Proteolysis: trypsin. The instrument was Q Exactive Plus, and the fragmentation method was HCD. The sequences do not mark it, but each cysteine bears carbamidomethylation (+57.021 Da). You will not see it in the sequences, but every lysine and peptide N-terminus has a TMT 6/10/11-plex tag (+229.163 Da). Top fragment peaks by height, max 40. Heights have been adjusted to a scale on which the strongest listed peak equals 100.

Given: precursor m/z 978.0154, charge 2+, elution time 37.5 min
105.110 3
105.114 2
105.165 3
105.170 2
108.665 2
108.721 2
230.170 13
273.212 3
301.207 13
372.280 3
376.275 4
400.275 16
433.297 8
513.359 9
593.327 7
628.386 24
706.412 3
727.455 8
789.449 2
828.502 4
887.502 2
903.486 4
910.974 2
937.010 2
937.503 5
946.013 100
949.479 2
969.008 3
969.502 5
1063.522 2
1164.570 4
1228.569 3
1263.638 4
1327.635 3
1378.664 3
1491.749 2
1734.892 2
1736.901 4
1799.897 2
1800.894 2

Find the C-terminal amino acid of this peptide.
K, lysine.

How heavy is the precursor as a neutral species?
First m/z − 1.00728, then × 2: 1954.016 Da.

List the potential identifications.
AVLDVTNCM[+15.9949]LCGK
Confidence: 0.99

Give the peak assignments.
376.275 = y_1; 433.297 = y_2; 593.327 = y_3; 706.412 = y_4; 1228.569 = y_8; 1327.635 = y_9; 301.207 = b_1; 400.275 = b_2; 513.359 = b_3; 628.386 = b_4; 727.455 = b_5; 828.502 = b_6; 789.449 = y_5-CH4SO; 949.479 = y_6-CH4SO; 1063.522 = y_7-CH4SO; 1164.570 = y_8-CH4SO; 1263.638 = y_9-CH4SO; 1378.664 = y_10-CH4SO; 1491.749 = y_11-CH4SO; 273.212 = a_1; 372.280 = a_2; 946.013 = parent-CH4SO^2; 969.008 = parent-H2O^2; 969.502 = parent-NH3^2; 230.170 = cleaved tag

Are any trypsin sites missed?
Missed cleavages: none.

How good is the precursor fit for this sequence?
Since the calculated m/z is 978.0119, the error works out to +3.6 ppm.

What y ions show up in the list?
y1, y2, y3, y4, y8 and y9.